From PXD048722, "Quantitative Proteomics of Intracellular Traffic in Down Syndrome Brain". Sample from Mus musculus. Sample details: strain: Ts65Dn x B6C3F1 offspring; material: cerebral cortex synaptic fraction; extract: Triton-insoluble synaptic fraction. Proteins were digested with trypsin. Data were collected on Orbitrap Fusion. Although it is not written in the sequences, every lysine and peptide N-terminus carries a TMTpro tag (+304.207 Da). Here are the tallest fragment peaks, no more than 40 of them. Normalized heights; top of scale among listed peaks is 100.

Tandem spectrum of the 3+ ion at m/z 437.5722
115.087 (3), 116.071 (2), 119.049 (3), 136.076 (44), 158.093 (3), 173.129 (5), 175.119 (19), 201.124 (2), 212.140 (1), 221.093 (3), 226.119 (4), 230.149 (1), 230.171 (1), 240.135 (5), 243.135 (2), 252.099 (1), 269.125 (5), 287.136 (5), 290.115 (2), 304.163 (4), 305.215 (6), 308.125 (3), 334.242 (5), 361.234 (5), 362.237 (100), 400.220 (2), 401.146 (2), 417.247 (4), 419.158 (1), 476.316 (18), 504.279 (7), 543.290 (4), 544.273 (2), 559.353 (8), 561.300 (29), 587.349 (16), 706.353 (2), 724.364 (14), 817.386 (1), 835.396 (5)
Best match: GPQYGSLER, probability 99%
Modified residues: only the fixed ones; Elemental formula: C51[13C]7H92N14[15N]2O18; Calculated mass: 1309.6951 Da; Error: -0.3 ppm; Share of listed intensity explained: 85%; Bond coverage: 7 of 8; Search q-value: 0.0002; From protein: Protein kinase C and casein kinase substrate in neurons protein 1 (Pacsin1, Q61644); Protein positions: 71-79; Organism: Mus musculus; Precursor neutral mass: 1309.695 Da; Residues whose order the peaks leave open: P2-Q3
Explained peaks:
115.087 3 ?
116.071 2 ?
119.049 3 ?
136.076 44 immonium Y
158.093 3 y1-NH3
173.129 5 SL-CO internal
175.119 19 y1
201.124 2 SL internal
212.140 1 ?
221.093 3 YG internal
226.119 4 PQ internal
230.149 1 ?
230.171 1 ?
240.135 5 ?
243.135 2 LE internal
252.099 1 ?
269.125 5 ?
287.136 5 y2-NH3
290.115 2 YGS-H2O internal
304.163 4 y2
305.215 6 whole tag
308.125 3 YGS internal
334.242 5 a1
361.234 5 ?
362.237 100 b1
400.220 2 y3-NH3
401.146 2 ?
417.247 4 y3
419.158 1 ?
476.316 18 ?
504.279 7 y4
543.290 4 y5-H2O
544.273 2 y5-NH3
559.353 8 a3
561.300 29 y5
587.349 16 b3
706.353 2 y6-H2O
724.364 14 y6
817.386 1 ?
835.396 5 y7-NH3